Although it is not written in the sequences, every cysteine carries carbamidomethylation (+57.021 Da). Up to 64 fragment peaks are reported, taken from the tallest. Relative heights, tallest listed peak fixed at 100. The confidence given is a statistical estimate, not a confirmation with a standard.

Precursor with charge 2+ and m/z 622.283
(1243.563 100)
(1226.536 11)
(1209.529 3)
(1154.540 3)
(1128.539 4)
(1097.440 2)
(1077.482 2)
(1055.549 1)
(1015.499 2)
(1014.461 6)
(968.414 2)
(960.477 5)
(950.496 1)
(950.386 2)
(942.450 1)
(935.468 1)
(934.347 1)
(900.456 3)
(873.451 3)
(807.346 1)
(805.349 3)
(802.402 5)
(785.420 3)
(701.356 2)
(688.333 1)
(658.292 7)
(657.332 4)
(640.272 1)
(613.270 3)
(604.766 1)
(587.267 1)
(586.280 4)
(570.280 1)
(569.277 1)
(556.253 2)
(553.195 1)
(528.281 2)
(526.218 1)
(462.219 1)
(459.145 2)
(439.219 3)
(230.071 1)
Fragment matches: 439.22 [y3]; 459.15 [b4]; 556.25 [y9-NH3(2+)]; 586.28 [y4]; 613.27 [parent-H2O(2+)]; 640.27 [b6-H2O]; 657.33 [y5]; 658.29 [b6]; 785.42 [y6]; 805.35 [b7]; 900.46 [y7]; 950.39 [b8-H2O]; 968.41 [b8]; 1097.44 [b9]; 1128.54 [y9]; 1243.56 [parent]
Proposed peptide: DNNDKAFYEK, near certain, 99%
Calculated monoisotopic mass: 1242.5517 Da
Explained intensity: 71%
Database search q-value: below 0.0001
Protein: DUF2723 domain-containing protein (SAMN05444388_101302, A0A1M6RAS5)
Position in protein: 1064-1073
Taxon: Flavobacterium johnsoniae

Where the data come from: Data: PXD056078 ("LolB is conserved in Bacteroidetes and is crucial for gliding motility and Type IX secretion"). Sample from Flavobacterium johnsoniae. The digestion used trypsin. Instrument used: timsTOF Pro.